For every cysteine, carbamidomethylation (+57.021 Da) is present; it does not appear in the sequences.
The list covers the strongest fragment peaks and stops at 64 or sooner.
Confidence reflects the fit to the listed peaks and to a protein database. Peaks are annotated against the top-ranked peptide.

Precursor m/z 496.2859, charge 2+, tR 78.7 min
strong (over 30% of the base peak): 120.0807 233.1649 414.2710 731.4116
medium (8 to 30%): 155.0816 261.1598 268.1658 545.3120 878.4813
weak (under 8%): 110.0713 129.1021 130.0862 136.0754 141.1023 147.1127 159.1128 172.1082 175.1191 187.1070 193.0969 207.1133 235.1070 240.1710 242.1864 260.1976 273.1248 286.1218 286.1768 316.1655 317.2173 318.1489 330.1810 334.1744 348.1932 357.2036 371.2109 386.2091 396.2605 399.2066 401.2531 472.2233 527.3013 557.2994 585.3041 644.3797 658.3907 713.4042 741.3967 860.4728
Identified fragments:
y1: 147.1127
y2: 260.1976
y3: 317.2173
y4: 414.2710
y5: 545.3120
y6: 644.3797
y7: 731.4116
y8: 878.4813
b2: 261.1598
b3: 348.1932
y1-H2O: 129.1021
y1-NH3: 130.0862
y2-H2O: 242.1864
y4-H2O: 396.2605
y7-H2O: 713.4042
y7-H2O 2+: 357.2036
y8-H2O: 860.4728
b3-H2O: 330.1810
a2: 233.1649
internal PG: 155.0816
internal SV-CO: 159.1128
internal SV: 187.1070
internal FS-CO: 207.1133
internal FS: 235.1070
internal PGL: 268.1658
internal MPG: 286.1218
internal FSV-H2O: 316.1655
internal SVM: 318.1489
internal FSV: 334.1744
internal MPGL: 399.2066
immonium F: 120.0807
Peptide: LFSVMPGLK (secure)
Mods: none; Chemical formula: C47H78N10O11S; Calculated monoisotopic mass: 990.5572 Da; Error: +0.0 ppm; Matched intensity: 92%; Bond coverage: 8 of 8; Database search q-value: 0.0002; Protein: Inter-alpha-trypsin inhibitor heavy chain H4 (ITIH4, Q14624); Protein positions: 818-826; Measured neutral mass: 990.557 Da; Cleavage: one end was not made by the enzyme

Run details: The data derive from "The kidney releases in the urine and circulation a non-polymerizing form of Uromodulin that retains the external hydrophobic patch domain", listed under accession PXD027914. Sampled organism(s): Homo sapiens. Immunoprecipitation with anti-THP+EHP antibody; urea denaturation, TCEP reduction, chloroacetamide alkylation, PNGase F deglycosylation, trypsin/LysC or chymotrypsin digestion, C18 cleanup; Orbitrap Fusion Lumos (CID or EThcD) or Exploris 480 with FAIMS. Sample details: material: urine; method: Orbitrap Exploris 480, FAIMS 3 compensation voltages, 180 min gradient. Protease for the digest: trypsin. Fragmentation mode: HCD.